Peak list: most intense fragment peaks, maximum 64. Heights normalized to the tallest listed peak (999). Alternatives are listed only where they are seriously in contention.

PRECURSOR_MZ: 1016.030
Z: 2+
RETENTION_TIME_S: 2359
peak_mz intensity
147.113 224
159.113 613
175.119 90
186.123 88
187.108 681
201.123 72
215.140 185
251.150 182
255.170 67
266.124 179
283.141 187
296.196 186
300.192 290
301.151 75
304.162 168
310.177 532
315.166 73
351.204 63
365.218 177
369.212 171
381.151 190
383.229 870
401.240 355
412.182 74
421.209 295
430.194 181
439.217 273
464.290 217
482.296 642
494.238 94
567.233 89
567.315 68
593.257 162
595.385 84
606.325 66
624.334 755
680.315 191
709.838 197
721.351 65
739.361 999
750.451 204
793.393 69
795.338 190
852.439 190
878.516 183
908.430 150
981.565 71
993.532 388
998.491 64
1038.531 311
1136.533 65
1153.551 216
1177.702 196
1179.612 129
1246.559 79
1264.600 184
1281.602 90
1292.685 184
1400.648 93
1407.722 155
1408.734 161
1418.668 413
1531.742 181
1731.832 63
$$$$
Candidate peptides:
1) SVLTVLHQDWLN[+0.9840]GKEYK	almost certain, 99%
PTMs: deamidation on N12
Chemical formula: C93H143N23O28
Theoretical neutral mass: 2030.0473 Da
Neutral mass: 2030.045 Da
Order not shown by the fragments: S1-V2
Assignments: 147.113 = y_1 | 159.113 = a_2 | 186.123 = internal-GK | 187.108 = b_2 | 201.123 = internal-TV | 215.140 = internal-LT | 251.150 = internal-LH | 266.124 = internal-HQ | 300.192 = b_3 | 301.151 = internal-N[+0.9840]GK | 310.177 = y_2 | 315.166 = internal-GKE | 381.151 = internal-HQD | 383.229 = b_4-H2O | 401.240 = b_4 | 421.209 = y_3-H2O | 430.194 = internal-N[+0.9840]GKE | 439.217 = y_3 | 482.296 = b_5-H2O | 494.238 = internal-LHQD | 567.233 = internal-HQDW | 567.315 = y_4 | 595.385 = b_6-H2O | 606.325 = y_5-H2O | 624.334 = y_5 | 709.838 = y_11^2+ | 721.351 = y_6-H2O | 739.361 = y_6 | 750.451 = b_7 | 852.439 = y_7 | 878.516 = b_8 | 993.532 = b_9 | 1038.531 = y_8 | 1136.533 = y_9-NH3 | 1153.551 = y_9 | 1179.612 = b_10 | 1281.602 = y_10 | 1292.685 = b_11 | 1400.648 = y_11-H2O | 1407.722 = b_12 | 1408.734 = b_12 13C | 1418.668 = y_11 | 1531.742 = y_12

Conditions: This one is from Homo sapiens. Sample details: material: lung tissue; clinical group: lung squamous cell carcinoma tumor; method: label-free LC-MS/MS, Q Exactive, basic reversed-phase fractionation; fraction: bRPLC fraction 08. Fragmentation was done with HCD.